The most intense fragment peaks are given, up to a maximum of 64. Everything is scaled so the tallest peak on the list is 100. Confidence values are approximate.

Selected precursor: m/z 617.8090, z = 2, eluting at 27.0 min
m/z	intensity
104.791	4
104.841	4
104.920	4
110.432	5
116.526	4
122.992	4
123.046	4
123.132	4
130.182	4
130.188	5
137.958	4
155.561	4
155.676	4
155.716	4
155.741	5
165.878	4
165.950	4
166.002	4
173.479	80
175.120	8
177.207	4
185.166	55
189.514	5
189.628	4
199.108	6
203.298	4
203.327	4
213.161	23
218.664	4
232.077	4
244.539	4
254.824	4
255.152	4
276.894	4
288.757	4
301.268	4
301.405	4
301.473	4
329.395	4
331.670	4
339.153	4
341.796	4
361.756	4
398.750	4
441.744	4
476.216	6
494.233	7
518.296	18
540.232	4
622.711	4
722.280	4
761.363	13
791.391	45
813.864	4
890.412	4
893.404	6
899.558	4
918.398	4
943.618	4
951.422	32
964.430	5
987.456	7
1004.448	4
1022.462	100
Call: VIAC[Carbamidomethyl]GTDITER
Chance of being right: 99%
Elemental formula: C50H87N15O19S | Calculated monoisotopic mass: 1233.6023 Da | Error: +0.9 ppm | Source protein: Sensory/regulatory protein RpfC (DVU_3045, Q726R1) | Protein positions: 280-290 | Neutral mass: 1233.603 Da
Annotation:
ion	m/z
y(9)	1022.462
a(2)	185.166
y(7)	791.391
y(8)	951.422
b(2)	213.161
y(4)	518.296
y(1)	175.120
y(8)^2	476.216
internal AC[Carbamidomethyl]	232.077
y(9)-H2O	1004.448

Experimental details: Taxon: Nitratidesulfovibrio vulgaris str. Hildenborough. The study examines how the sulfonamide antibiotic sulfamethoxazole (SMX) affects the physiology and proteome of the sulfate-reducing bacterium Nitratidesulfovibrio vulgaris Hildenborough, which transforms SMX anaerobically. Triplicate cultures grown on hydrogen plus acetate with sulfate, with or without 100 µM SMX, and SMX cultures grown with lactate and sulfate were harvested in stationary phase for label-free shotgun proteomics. Cell pellets freeze-thaw lysed, deoxycholate, DTT/IAA, in-solution trypsin digestion, BSA spike, C18 ziptip desalting; nanoLC C18 120-min gradient, Orbitrap Fusion positive mode, CID MS2 in ion trap, label-free. The protease used was trypsin. Acquisition details: instrument Orbitrap Fusion, fragmentation HCD.